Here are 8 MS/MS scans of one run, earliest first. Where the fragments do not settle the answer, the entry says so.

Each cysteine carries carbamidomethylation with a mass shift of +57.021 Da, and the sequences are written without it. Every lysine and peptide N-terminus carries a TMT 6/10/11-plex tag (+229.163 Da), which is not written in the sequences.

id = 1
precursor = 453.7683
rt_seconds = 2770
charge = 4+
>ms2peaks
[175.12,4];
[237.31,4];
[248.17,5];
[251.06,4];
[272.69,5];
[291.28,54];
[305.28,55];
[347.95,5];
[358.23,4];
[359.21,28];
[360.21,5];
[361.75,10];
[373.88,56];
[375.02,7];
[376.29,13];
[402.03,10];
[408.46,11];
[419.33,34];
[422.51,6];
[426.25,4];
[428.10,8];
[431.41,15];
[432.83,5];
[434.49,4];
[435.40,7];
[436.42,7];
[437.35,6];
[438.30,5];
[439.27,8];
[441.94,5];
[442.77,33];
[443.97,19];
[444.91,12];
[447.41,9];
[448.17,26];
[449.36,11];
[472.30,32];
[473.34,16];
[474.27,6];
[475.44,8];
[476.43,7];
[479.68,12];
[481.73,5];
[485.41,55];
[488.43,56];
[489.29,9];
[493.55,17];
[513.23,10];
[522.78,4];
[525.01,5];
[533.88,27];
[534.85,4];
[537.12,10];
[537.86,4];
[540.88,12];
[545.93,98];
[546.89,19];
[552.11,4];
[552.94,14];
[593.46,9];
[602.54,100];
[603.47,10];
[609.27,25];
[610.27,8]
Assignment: ELHLDNN(+0.98)KLTR (prob. 0.90) or ELHLDN(+0.98)NKLTR (prob. 0.05)
The fragments leave the site open.
Formula: C73[13C]8H136N20[15N]2O24
Precursor mass error: +7.4 ppm
Observed mass: 1811.044 Da
Residues whose order the peaks leave open: K8-T10
Peak labels, taking the likeliest candidate: y_1 = 175.12 | b_3++ = 305.28 | b_1 = 359.21 | b_1 isotope = 360.21 | b_4++ = 361.75 | y_4++ = 373.88 | b_5++ = 419.33 | y_5++ = 431.41 | b_2 = 472.30 | y_10+++ = 485.41 | y_6++ = 488.43 | b_7++ = 533.88 | y_7++ = 545.93 | y_8++ = 602.54 | b_3 = 609.27 | b_3 isotope = 610.27

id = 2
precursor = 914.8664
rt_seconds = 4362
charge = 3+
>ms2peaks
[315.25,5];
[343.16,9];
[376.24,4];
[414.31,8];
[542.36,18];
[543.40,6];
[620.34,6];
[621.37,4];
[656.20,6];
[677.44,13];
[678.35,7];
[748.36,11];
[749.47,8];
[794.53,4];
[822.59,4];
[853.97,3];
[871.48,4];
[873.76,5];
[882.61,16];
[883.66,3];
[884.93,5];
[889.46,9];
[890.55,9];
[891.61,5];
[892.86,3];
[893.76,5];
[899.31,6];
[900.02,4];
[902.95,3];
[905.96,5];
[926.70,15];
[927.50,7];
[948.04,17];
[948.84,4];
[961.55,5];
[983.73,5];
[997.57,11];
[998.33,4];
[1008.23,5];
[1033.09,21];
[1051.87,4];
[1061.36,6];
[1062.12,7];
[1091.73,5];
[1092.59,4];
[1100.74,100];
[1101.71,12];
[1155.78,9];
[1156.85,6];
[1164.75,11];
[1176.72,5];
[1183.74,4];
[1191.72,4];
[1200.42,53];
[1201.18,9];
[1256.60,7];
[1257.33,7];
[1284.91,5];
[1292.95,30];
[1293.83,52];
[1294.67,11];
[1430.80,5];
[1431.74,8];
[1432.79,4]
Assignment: IAQPSYPPARPASTLN(+0.98)VAGPFK with an M+1 precursor (prob. 0.90)
Formula: C121[13C]8H203N29[15N]2O34
Observed mass: 2741.577 Da (M+1 peak)
Residues whose order the peaks leave open: P4-Y6, P7-R10, P11-S13, T14-N16, P20-F21
Peak labels: a_1 = 315.25 | b_1 = 343.16 | y_1 = 376.24 | b_2 = 414.31 | b_3 = 542.36 | b_3 isotope = 543.40 | y_3 = 620.34 | y_4 = 677.44 | y_4 isotope = 678.35 | y_5 = 748.36 | b_6-H2O = 871.48 | b_6 = 889.46 | y_16++ = 926.70 | b_16++ = 948.04 | b_17++ = 997.57 | b_18++ = 1033.09 | y_19++ = 1100.74 | y_20-H2O++ = 1155.78 | y_20++ = 1164.75 | y_9 = 1176.72 | b_21++ = 1183.74 | y_21++ = 1200.42 | b_10-NH3 = 1293.83 | b_10-NH3 isotope = 1294.67 | y_12 = 1431.74 | y_12 isotope = 1432.79

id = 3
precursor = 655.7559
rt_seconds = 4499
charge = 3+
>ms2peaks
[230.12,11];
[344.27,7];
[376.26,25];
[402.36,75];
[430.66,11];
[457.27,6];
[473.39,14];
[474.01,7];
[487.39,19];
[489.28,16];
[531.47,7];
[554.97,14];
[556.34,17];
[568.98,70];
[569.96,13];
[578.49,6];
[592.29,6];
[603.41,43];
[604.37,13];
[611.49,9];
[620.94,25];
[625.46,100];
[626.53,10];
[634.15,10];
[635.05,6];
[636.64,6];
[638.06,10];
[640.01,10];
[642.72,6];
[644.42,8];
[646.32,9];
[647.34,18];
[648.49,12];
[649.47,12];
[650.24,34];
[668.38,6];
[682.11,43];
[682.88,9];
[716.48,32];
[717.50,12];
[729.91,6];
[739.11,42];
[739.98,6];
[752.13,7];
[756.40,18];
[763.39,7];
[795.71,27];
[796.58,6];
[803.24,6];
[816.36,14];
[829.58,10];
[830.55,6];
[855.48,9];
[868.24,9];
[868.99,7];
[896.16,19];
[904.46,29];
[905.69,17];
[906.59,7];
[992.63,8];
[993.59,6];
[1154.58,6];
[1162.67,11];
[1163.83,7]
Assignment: unidentified
Observed mass: 1964.246 Da

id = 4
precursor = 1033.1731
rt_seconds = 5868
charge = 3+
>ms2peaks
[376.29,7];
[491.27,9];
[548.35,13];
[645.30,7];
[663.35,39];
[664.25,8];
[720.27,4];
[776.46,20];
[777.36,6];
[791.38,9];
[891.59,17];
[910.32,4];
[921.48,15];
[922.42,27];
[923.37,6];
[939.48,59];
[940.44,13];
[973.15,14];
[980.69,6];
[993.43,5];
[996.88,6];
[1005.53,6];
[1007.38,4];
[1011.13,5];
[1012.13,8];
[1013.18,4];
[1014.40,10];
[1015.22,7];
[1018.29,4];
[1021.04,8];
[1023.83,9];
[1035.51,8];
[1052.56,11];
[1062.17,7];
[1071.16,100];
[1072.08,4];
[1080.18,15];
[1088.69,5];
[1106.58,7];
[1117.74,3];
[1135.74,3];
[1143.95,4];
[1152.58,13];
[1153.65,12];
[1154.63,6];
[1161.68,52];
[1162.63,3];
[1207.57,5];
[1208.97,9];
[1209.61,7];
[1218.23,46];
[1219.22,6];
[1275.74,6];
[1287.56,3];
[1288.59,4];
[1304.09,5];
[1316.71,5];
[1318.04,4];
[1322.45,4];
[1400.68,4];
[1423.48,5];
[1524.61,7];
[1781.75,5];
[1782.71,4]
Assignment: DCSQAMLN(+0.98)GDTTSGLYTIYLN(+0.98)GDK (prob. 0.95)
Formula: C126[13C]8H211N29[15N]2O48S2
Precursor mass error: +9.7 ppm
Observed mass: 3096.497 Da
Residues whose order the peaks leave open: D1-Q4, N8-G9, S13-L15
Peak labels: y_1 = 376.29 | y_2 = 491.27 | y_3 = 548.35 | y_4-H2O = 645.30 | y_4 = 663.35 | y_4 isotope = 664.25 | b_4 = 720.27 | y_5 = 776.46 | y_5 isotope = 777.36 | b_5 = 791.38 | b_15++ = 891.59 | y_6-H2O = 921.48 | b_6 = 922.42 | b_6 isotope = 923.37 | y_6 = 939.48 | y_6 isotope = 940.44 | b_16++ = 973.15 | b_17-H2O++ = 1014.40 | b_17++ or y_17-NH3++ = 1023.83 | b_7 = 1035.51 | y_7 = 1052.56 | b_18-H2O++ = 1071.16 | b_18++ = 1080.18 | y_18++ = 1088.69 | y_8-H2O = 1135.74 | b_19-H2O++ = 1152.58 | y_8 = 1153.65 | y_8 isotope = 1154.63 | b_19++ = 1161.68 | b_9 = 1207.57 | b_20-H2O++ = 1208.97 | b_20++ = 1218.23 | b_21++ = 1275.74 | b_22++ = 1304.09 | y_9 = 1316.71 | b_10 = 1322.45 | b_11 = 1423.48 | b_12 = 1524.61 | b_15 = 1781.75 | b_15 isotope = 1782.71

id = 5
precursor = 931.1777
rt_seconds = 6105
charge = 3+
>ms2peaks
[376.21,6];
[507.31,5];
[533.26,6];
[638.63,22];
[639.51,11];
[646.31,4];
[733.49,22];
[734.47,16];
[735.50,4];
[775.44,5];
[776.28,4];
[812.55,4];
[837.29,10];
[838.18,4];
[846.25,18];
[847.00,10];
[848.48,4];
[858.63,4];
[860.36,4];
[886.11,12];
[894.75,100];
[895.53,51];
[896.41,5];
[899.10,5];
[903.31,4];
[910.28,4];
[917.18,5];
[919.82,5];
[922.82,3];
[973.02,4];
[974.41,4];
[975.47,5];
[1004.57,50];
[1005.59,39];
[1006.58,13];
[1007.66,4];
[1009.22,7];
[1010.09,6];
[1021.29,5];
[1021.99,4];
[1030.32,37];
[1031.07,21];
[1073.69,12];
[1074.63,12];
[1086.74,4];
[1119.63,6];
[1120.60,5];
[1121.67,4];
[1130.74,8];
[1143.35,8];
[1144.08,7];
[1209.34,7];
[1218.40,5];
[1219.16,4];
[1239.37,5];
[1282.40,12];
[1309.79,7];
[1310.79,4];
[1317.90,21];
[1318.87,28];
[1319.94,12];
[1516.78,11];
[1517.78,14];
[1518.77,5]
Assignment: SSEIEQAVQSLDRN(+0.98)GVDLLMK (prob. 0.98)
Formula: C113[13C]8H205N29[15N]2O41S
Precursor mass error: +9.8 ppm
Observed mass: 2790.511 Da
Residues whose order the peaks leave open: S1-E3, V8-D12, G15-V16, M20-K21
Peak labels: y_2 = 507.31 | b_3 = 533.26 | y_9++ = 638.63 | b_4 = 646.31 | y_4 = 733.49 | b_5 = 775.44 | b_13++ = 837.29 | y_5 = 848.48 | b_14++ = 894.75 | b_6 = 903.31 | b_7 = 974.41 | y_7 = 1004.57 | y_7 isotope = 1005.59 | y_16++ = 1009.22 | b_17++ = 1030.32 | y_17++ or b_8 = 1073.69 | b_18++ = 1086.74 | y_8 = 1119.63 | y_8 isotope = 1120.60 | b_19++ = 1143.35 | b_12 = 1516.78

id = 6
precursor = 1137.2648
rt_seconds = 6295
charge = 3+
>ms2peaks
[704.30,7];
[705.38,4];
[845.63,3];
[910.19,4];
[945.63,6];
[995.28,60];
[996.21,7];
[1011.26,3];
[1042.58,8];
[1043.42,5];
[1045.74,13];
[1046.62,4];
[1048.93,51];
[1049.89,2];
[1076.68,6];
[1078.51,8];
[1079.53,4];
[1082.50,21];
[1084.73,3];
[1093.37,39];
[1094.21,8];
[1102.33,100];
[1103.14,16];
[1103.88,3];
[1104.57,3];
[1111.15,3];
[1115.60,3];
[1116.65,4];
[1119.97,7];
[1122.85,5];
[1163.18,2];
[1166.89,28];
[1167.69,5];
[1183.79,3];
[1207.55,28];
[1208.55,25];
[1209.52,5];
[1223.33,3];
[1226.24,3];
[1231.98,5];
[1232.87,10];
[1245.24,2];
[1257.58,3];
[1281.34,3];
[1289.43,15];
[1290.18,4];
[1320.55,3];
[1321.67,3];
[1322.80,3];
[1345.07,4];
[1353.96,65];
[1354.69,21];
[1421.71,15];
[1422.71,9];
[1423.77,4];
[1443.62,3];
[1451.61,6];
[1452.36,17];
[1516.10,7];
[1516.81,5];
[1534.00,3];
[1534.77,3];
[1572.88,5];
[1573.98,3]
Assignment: LSQTSNVDKEEEAVTIEMNEPVQLTF (prob. 0.99)
Formula: C142[13C]8H243N33[15N]2O52S
Precursor mass error: +10.2 ppm
Observed mass: 3408.773 Da
Residues whose order the peaks leave open: L1-V7, D8-A13, M18-N19, P21-F26
Peak labels: y_6 = 704.30 | y_6 isotope = 705.38 | b_13++ = 945.63 | b_14++ = 995.28 | b_15++ = 1045.74 | y_9 = 1078.51 | y_9 isotope = 1079.53 | b_16-H2O++ = 1093.37 | b_16++ = 1102.33 | b_17++ = 1166.89 | y_10 = 1207.55 | y_10 isotope = 1208.55 | y_19++ = 1226.24 | b_19++ = 1289.43 | y_11 = 1320.55 | y_11 isotope = 1321.67 | b_20++ = 1353.96 | y_12 = 1421.71 | y_12 isotope = 1422.71

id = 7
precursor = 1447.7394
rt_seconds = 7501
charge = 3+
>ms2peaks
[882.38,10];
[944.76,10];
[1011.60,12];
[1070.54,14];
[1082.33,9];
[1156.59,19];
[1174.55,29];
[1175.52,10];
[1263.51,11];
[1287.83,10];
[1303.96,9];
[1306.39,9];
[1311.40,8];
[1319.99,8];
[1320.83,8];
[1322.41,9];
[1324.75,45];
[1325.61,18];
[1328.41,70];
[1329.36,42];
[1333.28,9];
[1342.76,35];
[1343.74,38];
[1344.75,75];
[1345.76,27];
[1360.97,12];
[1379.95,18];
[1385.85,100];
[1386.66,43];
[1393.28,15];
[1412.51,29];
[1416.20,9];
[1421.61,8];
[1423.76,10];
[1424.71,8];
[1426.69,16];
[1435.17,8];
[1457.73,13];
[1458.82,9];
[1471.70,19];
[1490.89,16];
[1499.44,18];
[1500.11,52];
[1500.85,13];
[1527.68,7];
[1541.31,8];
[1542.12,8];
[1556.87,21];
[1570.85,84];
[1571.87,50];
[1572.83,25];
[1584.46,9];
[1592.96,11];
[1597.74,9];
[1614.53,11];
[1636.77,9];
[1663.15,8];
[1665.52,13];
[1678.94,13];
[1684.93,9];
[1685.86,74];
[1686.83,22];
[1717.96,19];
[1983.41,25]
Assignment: QIQDLELSSVEVDPCGDAQAAAEGAVLGLYEYDDLK with an M+1 precursor (prob. 0.45) or Q(+0.98)IQDLELSSVEVDPCGDAQAAAEGAVLGLYEYDDLK (prob. 0.20) or QIQDLELSSVEVDPCGDAQ(+0.98)AAAEGAVLGLYEYDDLK (prob. 0.15) or QIQ(+0.98)DLELSSVEVDPCGDAQAAAEGAVLGLYEYDDLK (prob. 0.05)
The 1 Da shift has two readings: isotope or deamidation.
Observed mass: 4340.196 Da (M+1 peak)
Peak labels, taking the likeliest candidate: y_5 = 882.38 | y_6 = 1011.60 | b_8 = 1156.59 | y_7 = 1174.55 | y_7 isotope = 1175.52 | b_10-H2O = 1324.75 | b_10-H2O isotope = 1325.61 | y_23++ = 1328.41 | b_10 = 1342.76 | y_9 = 1344.75 | y_9 isotope = 1345.76 | y_24++ = 1385.85 | y_25++ = 1435.17 | y_10 = 1457.73 | y_10 isotope = 1458.82 | b_11 = 1471.70 | y_26-H2O++ = 1490.89 | y_26++ = 1500.11 | b_28++ = 1527.68 | y_11 = 1556.87 | b_12 = 1570.85 | b_12 isotope = 1571.87 | y_28++ = 1592.96 | y_29++ = 1636.77 | b_30++ = 1665.52 | y_13 = 1684.93 | b_13 = 1685.86 | b_13 isotope = 1686.83

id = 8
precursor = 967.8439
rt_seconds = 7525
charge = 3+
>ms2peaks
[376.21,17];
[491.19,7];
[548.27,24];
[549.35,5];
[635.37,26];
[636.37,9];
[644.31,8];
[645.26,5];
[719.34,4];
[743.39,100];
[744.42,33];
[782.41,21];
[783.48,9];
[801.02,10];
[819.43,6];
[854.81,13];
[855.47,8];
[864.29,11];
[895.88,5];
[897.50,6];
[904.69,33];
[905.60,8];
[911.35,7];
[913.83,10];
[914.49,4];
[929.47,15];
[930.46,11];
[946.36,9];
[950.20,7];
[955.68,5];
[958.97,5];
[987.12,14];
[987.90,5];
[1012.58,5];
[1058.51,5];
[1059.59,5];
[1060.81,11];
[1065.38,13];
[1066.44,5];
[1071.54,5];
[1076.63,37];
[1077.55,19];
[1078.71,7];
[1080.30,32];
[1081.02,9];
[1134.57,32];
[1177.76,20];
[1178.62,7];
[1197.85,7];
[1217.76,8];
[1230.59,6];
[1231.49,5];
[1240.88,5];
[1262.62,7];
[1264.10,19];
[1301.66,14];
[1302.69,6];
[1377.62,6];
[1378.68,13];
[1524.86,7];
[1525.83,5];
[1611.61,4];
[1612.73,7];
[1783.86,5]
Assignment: DWLVPATCEPIQSVFFFSGDK (prob. 0.99)
Formula: C130[13C]8H203N27[15N]2O37S
Precursor mass error: +9.4 ppm
Observed mass: 2900.510 Da
Residues whose order the peaks leave open: D1-L3, P5-T7, C8-E9, P10-Q12
Peak labels: y_1 = 376.21 | y_2 = 491.19 | y_3 = 548.27 | y_3 isotope = 549.35 | y_4 = 635.37 | y_4 isotope = 636.37 | b_3 = 644.31 | b_4 = 743.39 | b_4 isotope = 744.42 | y_5 = 782.41 | y_5 isotope = 783.48 | y_12++ = 801.02 | b_13++ = 864.29 | b_14-H2O++ = 904.69 | b_14++ = 913.83 | y_6 = 929.47 | y_6 isotope = 930.46 | b_15++ or y_15-H2O++ = 987.12 | b_7 = 1012.58 | y_7-H2O = 1058.51 | y_7-NH3 = 1059.59 | b_16++ = 1060.81 | y_7 = 1076.63 | y_7 isotope = 1077.55 | y_17++ = 1080.30 | b_17++ = 1134.57 | b_18++ = 1177.76 | y_9 = 1262.62 | b_20++ = 1264.10 | b_9 = 1301.66 | b_9 isotope = 1302.69

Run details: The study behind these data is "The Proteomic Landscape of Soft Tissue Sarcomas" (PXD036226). The sample originates from Homo sapiens. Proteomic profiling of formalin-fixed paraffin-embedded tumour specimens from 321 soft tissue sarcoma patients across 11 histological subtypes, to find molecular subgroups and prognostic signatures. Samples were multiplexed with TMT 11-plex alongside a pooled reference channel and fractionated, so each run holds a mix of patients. FFPE deparaffinisation, heat lysis, FASP trypsin digestion, TMT 11-plex labelling with pooled reference (131C), high-pH reversed-phase fractionation into 10 fractions, nanoLC on C18 50 cm, Orbitrap Fusion Lumos SPS-MS3. Recorded for this sample: material: formalin-fixed paraffin-embedded tumour tissue; clinical group: soft tissue sarcoma; mixed: 10 sarcoma patient samples plus pooled reference; fraction: high-pH fraction 04. Protease used: trypsin. Mass spectrometer: Orbitrap Fusion Lumos. Fragmentation method: CID. MS2 resolution: low (0.5 m/z tolerance).